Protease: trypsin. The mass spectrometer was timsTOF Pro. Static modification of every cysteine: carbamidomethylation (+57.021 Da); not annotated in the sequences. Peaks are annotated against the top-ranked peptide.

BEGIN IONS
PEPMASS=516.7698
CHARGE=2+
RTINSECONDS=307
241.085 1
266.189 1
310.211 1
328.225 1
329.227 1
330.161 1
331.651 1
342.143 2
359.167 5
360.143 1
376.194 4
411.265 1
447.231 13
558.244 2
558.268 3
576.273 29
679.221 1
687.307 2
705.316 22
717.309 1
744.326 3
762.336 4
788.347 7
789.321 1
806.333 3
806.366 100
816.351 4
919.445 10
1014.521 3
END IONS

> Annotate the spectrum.
310.211 [b3-18], 328.225 [b3], 359.167 [y3-17], 360.143 [int. TEE], 376.194 [y3], 447.231 [y4], 558.268 [y5-18], 576.273 [y5], 687.307 [y6-18], 705.316 [y6], 788.347 [y7-18], 806.366 [y7], 919.445 [y8]

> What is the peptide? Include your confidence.
LITEEASNR (confidence 0.99)

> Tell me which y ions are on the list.
y3, y4, y5, y6, y7 and y8.